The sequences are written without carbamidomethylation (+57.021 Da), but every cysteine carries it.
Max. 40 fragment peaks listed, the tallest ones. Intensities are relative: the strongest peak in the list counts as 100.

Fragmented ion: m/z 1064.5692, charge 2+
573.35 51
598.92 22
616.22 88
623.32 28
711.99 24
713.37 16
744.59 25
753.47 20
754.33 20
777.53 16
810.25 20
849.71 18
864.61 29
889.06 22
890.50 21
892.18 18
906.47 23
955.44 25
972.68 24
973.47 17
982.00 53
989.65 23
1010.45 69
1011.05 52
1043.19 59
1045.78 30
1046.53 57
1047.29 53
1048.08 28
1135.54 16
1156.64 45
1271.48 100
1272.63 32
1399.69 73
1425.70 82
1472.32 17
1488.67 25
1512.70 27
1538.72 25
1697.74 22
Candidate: [Delta:H(2)C(2)]-QYINAIKDYELQLVTYK
Confidence in the match: 0.75
Close rivals: something else [0.25]
Fragment assignments:
573.35 51 unassigned
598.92 22 unassigned
616.22 88 b5
623.32 28 y5
711.99 24 unassigned
713.37 16 unassigned
744.59 25 unassigned
753.47 20 b12++
754.33 20 unassigned
777.53 16 unassigned
810.25 20 unassigned
849.71 18 y14++
864.61 29 y7
889.06 22 unassigned
890.50 21 unassigned
892.18 18 unassigned
906.47 23 y15++
955.44 25 b8-NH3
972.68 24 b8
973.47 17 unassigned
982.00 53 unassigned
989.65 23 unassigned
1010.45 69 unassigned
1011.05 52 unassigned
1043.19 59 unassigned
1045.78 30 unassigned
1046.53 57 unassigned
1047.29 53 unassigned
1048.08 28 unassigned
1135.54 16 b9
1156.64 45 y9
1271.48 100 y10
1272.63 32 y10 isotope
1399.69 73 y11
1425.70 82 unassigned
1472.32 17 unassigned
1488.67 25 b12-NH3
1512.70 27 y12
1538.72 25 unassigned
1697.74 22 y14

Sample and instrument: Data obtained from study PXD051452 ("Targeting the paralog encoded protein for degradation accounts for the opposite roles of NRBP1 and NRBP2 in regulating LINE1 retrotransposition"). The sample originates from Homo sapiens. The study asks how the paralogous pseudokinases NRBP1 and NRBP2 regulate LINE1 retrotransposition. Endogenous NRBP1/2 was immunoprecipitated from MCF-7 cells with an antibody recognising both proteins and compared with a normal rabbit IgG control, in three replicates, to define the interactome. Conditions of this sample: strain: MCF-7; material: cells; extract: immunoprecipitate, in-gel trypsin digest. Digest: trypsin. Fragment tolerance: 0.5 m/z.